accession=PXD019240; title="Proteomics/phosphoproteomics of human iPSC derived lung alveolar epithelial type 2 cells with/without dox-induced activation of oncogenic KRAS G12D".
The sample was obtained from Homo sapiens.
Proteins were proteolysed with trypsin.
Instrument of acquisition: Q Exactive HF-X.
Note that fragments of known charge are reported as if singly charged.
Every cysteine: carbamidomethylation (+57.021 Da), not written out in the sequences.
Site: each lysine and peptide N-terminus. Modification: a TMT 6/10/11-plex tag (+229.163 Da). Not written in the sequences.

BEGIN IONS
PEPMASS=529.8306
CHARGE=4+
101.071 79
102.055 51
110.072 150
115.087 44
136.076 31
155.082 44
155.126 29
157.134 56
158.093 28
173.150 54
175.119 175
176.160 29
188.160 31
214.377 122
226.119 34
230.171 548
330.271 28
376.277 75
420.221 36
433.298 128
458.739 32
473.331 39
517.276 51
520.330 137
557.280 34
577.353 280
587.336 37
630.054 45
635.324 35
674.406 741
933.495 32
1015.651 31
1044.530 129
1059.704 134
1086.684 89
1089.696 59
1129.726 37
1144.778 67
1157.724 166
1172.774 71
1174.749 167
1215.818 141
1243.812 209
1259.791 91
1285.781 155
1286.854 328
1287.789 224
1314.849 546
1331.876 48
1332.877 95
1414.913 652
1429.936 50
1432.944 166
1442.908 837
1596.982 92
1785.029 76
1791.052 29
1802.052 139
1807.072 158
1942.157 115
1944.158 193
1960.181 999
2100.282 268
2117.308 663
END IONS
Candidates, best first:
1. GKGNKAAQPGSGK (confidence 99%)
PTMs: only the fixed ones; Chemical formula: C81[13C]16H166N22[15N]4O25; Precursor mass error: -0.1 ppm; Backbone bonds with an ion: 8 of 12; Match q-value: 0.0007; Protein match: Lupus La protein (SSB, P05455); Observed mass: 2115.293 Da
Ion assignments: 376.277 is y1, 433.298 is y2, 520.330 is y3, 577.353 is y4, 674.406 is y5, 1172.774 is b5, 1243.812 is b6, 1314.849 is b7, 1442.908 is b8, 1596.982 is b10, 1144.778 is a5, 1215.818 is a6, 1286.854 is a7, 1414.913 is a8, 101.071 is Imm-Q, 230.171 is whole tag